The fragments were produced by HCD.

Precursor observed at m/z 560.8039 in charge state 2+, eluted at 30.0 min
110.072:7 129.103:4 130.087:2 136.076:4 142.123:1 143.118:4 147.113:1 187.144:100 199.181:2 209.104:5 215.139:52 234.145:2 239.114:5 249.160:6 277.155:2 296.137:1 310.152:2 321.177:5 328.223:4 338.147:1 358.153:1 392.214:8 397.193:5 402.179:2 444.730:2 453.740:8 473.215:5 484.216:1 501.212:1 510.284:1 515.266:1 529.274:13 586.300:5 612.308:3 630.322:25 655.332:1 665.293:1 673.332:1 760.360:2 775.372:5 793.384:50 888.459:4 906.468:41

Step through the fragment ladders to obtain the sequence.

The precursor's neutral mass is 1119.593 Da, given m/z 560.8039 and charge 2+.

y ladder (C-terminus first), start = water + proton (19.018):
y1 147.113: +128.095 = K
y2 234.145: +87.032 = S
y3 321.177: +87.032 = S
y4 392.214: +71.037 = A
y5 529.274: +137.060 = H
y6 630.322: +101.048 = T
y7 793.384: +163.062 = Y
y8 906.468: +113.084 = L/I
From the last y ion to the whole peptide (MH+): 214.13 = a gap that fits L/I + T (order open)

b series, read from the N-terminus, beginning at a proton (1.007):
b2 215.139: +214.132 = a gap that fits L/I + T (order open)
b3 328.223: +113.084 = L/I

The steps fix [gap 214.132]LYTHASSK, where a mass stands for residues that they leave open. Each L may be isoleucine.

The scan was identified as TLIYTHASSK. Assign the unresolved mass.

Gap 214.132 -> TL (214.132)
Total: 1119.592 Da calculated, 1119.593 Da from the precursor.

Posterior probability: 0.99
Fragment ions:
imm H: 110.072
y1-H2O: 129.103
y1-NH3: 130.087
imm Y: 136.076
y1: 147.113
a2: 187.144
int(HA): 209.104
b2: 215.139
y2: 234.145
int(TH): 239.114
int(IY-CO): 249.160
int(IY): 277.155
int(HAS): 296.137
int(THA): 310.152
y3: 321.177
b3: 328.223
y4: 392.214
y7 2+: 397.193
int(YTH): 402.179
y8-H2O 2+: 444.730
y8 2+: 453.740
int(YTHA): 473.215
y9 2+: 510.284
y5: 529.274
y6-H2O: 612.308
y6: 630.322
y7-H2O: 775.372
y7: 793.384
y8-H2O: 888.459
y8: 906.468